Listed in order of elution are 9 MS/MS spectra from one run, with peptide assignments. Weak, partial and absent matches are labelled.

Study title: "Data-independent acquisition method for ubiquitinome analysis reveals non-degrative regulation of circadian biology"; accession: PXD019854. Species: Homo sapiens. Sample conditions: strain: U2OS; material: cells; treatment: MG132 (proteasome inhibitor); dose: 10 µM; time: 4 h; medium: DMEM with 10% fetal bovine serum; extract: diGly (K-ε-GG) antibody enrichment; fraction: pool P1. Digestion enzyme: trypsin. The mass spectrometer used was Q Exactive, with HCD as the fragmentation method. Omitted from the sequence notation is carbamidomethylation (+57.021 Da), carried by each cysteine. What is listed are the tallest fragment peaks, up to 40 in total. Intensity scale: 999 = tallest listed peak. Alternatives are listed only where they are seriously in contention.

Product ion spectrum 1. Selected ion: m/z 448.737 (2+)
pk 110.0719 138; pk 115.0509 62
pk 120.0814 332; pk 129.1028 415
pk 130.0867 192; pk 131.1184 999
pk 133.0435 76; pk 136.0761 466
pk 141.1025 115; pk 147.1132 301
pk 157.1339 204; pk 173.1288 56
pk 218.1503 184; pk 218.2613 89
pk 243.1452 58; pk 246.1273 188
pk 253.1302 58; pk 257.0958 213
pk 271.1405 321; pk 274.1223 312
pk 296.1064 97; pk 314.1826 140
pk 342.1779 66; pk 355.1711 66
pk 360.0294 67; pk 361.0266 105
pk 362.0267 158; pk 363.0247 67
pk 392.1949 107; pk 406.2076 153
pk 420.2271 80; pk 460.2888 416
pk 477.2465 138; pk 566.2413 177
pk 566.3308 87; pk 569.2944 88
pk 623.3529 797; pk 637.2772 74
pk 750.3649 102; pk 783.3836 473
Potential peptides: {"LCNYKAK": "toss-up"}
Neutral mass: 895.459 Da
Fragment ions:
* 129.1028 = y1-H2O
* 130.0867 = y1-NH3
* 133.0435 = immonium C(cam)
* 136.0761 = immonium Y
* 147.1132 = y1
* 218.1503 = y2
* 246.1273 = a2
* 274.1223 = b2
* 392.1949 = y6++
* 406.2076 = int(NYK)
* 477.2465 = int(NYKA)
* 566.2413 = int(CNYK)
* 623.3529 = y5
* 750.3649 = b6
* 783.3836 = y6

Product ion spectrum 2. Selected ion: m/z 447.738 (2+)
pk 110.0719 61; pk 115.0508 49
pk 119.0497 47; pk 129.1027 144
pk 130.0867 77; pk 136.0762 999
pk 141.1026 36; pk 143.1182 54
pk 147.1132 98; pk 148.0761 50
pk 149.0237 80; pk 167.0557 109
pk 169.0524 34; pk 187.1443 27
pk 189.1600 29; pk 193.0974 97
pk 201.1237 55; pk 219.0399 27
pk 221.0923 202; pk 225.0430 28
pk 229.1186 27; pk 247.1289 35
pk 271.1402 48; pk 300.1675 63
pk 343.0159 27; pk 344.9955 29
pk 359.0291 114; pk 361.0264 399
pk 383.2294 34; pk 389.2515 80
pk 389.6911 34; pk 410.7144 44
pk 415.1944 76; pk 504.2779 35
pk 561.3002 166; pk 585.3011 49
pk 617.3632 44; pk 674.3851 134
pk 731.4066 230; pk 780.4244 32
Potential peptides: {"YGLDGK[GG]K": "very likely"}
Mods: a diglycine remnant of ubiquitin on K6
Explained intensity: 61%
Neutral mass: 893.461 Da
Stretches of unproven order: D4-G5
Fragment ions:
* 129.1027 = y1-H2O
* 130.0867 = y1-NH3
* 136.0762 = immonium Y
* 147.1132 = y1
* 193.0974 = a2
* 201.1237 = int(LD-CO)
* 221.0923 = b2
* 229.1186 = int(LD)
* 300.1675 = int(GK[GG])
* 389.2515 = y2
* 415.1944 = int(DGK[GG])
* 561.3002 = y4
* 674.3851 = y5
* 731.4066 = y6

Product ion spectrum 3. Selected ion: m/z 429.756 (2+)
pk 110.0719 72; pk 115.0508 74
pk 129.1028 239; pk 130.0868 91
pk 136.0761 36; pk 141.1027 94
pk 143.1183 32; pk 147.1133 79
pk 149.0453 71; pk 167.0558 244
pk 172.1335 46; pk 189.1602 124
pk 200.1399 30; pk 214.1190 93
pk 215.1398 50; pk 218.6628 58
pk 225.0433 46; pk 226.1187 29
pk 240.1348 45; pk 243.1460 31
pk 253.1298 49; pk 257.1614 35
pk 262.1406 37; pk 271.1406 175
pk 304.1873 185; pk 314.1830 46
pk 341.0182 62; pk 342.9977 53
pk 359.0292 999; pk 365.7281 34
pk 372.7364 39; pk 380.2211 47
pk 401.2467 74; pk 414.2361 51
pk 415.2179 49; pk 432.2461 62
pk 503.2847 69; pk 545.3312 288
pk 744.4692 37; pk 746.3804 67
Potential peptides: {"K[GG]ALLDGK": "toss-up"}
Neutral mass: 857.497 Da
Fragment ions:
* 129.1028 = y1-H2O
* 130.0868 = y1-NH3
* 147.1133 = y1
* 314.1830 = b2
* 414.2361 = y4-H2O
* 415.2179 = y4-NH3
* 432.2461 = y4
* 545.3312 = y5

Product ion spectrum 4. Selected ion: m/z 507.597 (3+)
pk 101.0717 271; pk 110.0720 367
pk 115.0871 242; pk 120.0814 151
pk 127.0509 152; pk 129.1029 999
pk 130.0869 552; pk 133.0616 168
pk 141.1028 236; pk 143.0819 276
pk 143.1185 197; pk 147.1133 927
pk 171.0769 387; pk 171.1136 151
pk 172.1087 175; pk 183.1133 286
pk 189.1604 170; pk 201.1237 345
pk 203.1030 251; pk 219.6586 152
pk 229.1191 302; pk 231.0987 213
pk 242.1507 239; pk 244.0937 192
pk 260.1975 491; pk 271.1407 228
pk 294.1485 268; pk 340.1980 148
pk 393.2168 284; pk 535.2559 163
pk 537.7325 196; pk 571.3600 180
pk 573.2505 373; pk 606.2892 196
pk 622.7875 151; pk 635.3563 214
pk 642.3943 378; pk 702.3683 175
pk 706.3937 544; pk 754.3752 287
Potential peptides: {"NLDQSGTNVAKVM[Oxidation]K": "toss-up"}
Neutral mass: 1519.769 Da
Fragment ions:
* 101.0717 = immonium Q
* 129.1029 = y1-H2O
* 130.0869 = y1-NH3
* 147.1133 = y1
* 294.1485 = y2
* 393.2168 = y3

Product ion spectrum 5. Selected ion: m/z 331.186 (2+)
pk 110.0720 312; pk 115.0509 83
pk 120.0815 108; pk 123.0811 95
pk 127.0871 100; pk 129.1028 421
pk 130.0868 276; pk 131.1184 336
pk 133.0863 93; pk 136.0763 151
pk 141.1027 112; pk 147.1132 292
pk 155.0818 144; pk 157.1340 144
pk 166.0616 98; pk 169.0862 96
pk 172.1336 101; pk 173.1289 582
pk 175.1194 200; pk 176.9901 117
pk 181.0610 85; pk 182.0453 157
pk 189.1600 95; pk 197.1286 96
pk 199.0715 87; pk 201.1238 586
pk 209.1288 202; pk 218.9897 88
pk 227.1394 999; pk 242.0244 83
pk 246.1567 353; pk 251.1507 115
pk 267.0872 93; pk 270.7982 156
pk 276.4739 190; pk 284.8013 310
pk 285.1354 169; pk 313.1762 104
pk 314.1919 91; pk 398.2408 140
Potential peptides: no reliable match
Neutral mass: 660.357 Da

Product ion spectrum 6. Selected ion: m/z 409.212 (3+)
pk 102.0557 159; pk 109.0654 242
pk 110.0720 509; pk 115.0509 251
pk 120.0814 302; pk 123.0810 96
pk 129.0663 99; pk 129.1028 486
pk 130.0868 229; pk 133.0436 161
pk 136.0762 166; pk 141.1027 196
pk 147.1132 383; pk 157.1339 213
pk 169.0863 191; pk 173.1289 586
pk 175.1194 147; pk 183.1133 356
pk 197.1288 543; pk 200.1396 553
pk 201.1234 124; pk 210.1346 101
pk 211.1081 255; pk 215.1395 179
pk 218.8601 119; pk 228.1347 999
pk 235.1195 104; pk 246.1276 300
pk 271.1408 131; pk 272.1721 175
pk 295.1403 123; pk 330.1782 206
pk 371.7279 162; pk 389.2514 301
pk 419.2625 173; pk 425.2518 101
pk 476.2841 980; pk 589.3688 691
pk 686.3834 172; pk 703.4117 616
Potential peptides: none found
Neutral mass: 1224.614 Da

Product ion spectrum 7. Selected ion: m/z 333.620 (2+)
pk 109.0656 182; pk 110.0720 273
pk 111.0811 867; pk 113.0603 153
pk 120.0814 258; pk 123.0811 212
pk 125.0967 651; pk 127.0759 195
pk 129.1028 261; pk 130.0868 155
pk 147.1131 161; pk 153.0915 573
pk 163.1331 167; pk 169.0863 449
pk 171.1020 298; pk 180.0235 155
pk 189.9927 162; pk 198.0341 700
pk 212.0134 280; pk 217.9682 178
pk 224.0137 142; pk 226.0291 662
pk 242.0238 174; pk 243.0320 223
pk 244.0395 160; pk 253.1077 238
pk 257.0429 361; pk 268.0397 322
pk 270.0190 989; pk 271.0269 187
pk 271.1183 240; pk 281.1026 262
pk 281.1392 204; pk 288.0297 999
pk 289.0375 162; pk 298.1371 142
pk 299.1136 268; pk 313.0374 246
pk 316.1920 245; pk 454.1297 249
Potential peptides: no reliable match
Neutral mass: 665.225 Da

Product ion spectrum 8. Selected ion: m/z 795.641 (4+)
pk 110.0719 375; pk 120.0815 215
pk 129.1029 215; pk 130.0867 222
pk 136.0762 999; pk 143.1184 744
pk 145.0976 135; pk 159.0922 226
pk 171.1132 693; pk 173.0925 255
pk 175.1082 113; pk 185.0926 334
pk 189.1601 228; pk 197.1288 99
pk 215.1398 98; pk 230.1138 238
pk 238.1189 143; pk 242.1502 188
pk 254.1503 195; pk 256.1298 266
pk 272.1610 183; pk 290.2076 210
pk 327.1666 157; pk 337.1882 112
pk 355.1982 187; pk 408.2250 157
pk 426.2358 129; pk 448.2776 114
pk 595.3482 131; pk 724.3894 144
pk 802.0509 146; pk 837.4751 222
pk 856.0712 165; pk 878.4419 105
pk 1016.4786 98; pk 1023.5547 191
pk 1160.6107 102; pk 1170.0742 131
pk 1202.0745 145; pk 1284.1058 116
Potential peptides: no peptide assigned
Neutral mass: 3178.535 Da

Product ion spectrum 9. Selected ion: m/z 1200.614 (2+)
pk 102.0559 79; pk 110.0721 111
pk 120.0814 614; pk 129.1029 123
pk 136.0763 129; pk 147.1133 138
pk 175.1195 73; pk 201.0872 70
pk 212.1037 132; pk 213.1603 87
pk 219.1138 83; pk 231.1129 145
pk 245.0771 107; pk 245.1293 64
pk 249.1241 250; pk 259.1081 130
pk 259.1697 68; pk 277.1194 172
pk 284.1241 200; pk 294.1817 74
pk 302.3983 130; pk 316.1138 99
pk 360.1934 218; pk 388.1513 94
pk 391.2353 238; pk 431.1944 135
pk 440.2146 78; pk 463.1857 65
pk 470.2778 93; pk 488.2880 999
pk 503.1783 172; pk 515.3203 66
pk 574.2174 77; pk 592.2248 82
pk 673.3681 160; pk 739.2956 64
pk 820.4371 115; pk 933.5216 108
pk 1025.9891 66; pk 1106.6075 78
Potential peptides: unassigned
Neutral mass: 2399.213 Da